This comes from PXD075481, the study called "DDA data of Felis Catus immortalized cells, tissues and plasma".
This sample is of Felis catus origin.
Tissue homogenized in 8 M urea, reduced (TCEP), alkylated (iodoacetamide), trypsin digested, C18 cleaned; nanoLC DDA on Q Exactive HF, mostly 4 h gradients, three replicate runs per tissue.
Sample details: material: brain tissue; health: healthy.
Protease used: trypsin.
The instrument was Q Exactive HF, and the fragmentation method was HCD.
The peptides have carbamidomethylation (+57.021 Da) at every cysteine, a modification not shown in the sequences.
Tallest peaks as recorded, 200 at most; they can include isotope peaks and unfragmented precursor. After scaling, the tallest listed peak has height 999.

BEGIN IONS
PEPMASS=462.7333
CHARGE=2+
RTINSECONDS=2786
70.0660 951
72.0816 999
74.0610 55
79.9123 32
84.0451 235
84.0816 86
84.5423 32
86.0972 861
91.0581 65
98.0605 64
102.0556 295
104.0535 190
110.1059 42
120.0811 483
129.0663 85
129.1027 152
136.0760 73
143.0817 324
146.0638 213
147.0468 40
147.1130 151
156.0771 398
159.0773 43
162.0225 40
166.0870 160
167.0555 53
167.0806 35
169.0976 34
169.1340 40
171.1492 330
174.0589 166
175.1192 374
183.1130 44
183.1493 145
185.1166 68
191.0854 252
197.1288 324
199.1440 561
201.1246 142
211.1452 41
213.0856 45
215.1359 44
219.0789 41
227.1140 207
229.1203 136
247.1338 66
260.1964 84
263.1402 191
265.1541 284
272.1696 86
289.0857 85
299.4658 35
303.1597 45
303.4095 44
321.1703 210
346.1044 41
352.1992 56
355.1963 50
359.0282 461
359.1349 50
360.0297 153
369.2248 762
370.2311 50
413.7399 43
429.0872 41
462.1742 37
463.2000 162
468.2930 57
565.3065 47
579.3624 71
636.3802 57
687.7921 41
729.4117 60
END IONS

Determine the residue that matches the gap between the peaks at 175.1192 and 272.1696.
The gap amounts to 97.0504; the matching residue is proline (P) at residue mass 97.0528.

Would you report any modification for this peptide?
Yes - acetylation on the N-terminus.

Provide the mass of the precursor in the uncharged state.
By the relation M = (m/z − 1.00728) × 2, M is 923.452 Da.

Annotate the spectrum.
175.12 = y1 +R, 272.17 = y2 +P, 369.22 = y3 +P, 579.36 = y5 +PL, 636.38 = y6 +G, 174.06 = b1 +[+42.0106]-M, 289.09 = b2 +D, 346.10 = b3 +G, 352.20 = y3-NH3, 146.06 = a1, 70.07 = imm P, 86.10 = imm L/I, 104.05 = imm M, 370.23 = y3 isotope

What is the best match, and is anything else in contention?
{"[+42.0106]-MDGPLPPR": "confident"}

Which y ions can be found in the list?
y1, y2, y3, y5 and y6.

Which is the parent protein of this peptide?
Queuosine 5'-phosphate N-glycosylase/hydrolase (C9orf64, A0ABI7WK26), residues 1 to 8.

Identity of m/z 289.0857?
mz=289.0857; ion=b2; description=the first 2 residues (MD), charge 1+

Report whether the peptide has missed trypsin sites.
The peptide contains none.